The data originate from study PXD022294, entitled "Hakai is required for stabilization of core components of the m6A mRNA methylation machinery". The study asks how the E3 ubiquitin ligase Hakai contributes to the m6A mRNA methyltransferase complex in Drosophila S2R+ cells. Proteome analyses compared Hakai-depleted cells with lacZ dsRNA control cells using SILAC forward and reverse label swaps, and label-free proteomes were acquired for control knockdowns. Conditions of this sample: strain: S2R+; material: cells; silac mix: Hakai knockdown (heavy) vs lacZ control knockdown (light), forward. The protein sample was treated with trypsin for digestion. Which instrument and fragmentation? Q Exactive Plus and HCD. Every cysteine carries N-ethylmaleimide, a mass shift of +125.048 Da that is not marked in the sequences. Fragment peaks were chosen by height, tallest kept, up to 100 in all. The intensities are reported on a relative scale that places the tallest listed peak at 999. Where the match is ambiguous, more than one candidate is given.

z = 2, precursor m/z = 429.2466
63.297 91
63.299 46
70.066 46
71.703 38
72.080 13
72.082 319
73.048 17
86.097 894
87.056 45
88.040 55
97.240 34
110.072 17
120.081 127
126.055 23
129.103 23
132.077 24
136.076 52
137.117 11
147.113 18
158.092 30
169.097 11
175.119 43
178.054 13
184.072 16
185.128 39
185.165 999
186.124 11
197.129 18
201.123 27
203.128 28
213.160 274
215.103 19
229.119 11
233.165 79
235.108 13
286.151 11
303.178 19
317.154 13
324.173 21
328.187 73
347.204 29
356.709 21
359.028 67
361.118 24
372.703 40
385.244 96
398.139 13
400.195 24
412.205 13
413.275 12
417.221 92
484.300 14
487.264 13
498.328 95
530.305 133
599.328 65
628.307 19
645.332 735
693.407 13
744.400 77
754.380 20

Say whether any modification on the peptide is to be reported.
The answer is no.

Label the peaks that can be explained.
- y1 +R, 175.119
- y2 +Q, 303.178
- y3 +N, 417.221
- y4 +I, 530.305
- y5 +D, 645.332
- y6 +V, 744.400
- y6²⁺, 372.703
- b2 +LV, 213.160
- b3 +D, 328.187
- y1-NH3, 158.092
- y2-NH3, 286.151
- y3-NH3, 400.195
- y5-NH3, 628.307
- a2, 185.165
- internal DI-CO, 201.123
- internal VD, 215.103
- internal DI, 229.119
- immonium V, 72.082
- immonium L/I, 86.097
- immonium N, 87.056
- immonium D, 88.040

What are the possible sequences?
LVDINQR, firm

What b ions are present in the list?
b2 and b3.

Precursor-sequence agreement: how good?
From the calculated m/z, 429.2456, an error of +2.3 ppm follows.

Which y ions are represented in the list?
y1, y2, y3, y4, y5 and y6.